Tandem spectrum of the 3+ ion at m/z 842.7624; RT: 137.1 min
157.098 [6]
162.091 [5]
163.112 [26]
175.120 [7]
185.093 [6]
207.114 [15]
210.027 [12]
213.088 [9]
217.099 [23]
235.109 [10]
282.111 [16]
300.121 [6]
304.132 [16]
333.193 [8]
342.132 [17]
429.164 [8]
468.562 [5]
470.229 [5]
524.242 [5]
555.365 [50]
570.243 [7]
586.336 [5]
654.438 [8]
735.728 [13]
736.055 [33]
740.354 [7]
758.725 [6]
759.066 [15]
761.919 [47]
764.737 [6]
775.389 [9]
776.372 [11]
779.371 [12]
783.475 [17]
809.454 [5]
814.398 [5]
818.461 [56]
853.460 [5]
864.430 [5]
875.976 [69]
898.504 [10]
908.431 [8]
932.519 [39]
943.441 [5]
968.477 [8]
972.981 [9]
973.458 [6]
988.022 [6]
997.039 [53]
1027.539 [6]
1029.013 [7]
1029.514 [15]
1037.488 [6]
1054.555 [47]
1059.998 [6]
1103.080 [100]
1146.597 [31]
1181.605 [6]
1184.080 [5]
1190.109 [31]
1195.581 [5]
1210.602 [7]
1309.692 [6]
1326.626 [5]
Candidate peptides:
1) FSSPDEIDLPRELEDEVPILGR, probability 99%
Mods: none; Chemical formula: C111H176N28O39; Calculated monoisotopic mass: 2525.2649 Da; Precursor mass error: +0.2 ppm; Intensity explained: 71%; Cleavages seen: 15 of 21; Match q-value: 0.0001; From protein: Transport and Golgi organization protein 1 homolog (MIA3, Q5JRA6); Location: 632-653; Protein's organism: Homo sapiens; Order not shown by the fragments: P10-L13, P18-G21
Identified fragments: SP-CO internal at 157.098, y1 at 175.120, SP internal at 185.093, a2 at 207.114, PD internal at 213.088, b2-H2O at 217.099, b2 at 235.109, SPD-H2O internal at 282.111, SPD internal at 300.121, b3-H2O at 304.132, PDE internal at 342.132, SPDE internal at 429.164, y5 at 555.365, PDEID internal at 570.243, y6 at 654.438, y13 2+ at 761.919, y20 3+ at 764.737, y7 at 783.475, y14-H2O 2+ at 809.454, y14 2+ at 818.461, y15 2+ at 875.976, y8 at 898.504, y16 2+ at 932.519, y17 2+ at 997.039, y9 at 1027.539, y18 2+ at 1054.555, y19 2+ at 1103.080, y20 2+ at 1146.597, y21-NH3 2+ at 1181.605, y21 2+ at 1190.109

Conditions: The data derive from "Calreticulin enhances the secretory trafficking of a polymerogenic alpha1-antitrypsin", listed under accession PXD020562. The sample originates from Homo sapiens. Peptides were produced with trypsin as the protease. Precursors were fragmented using HCD.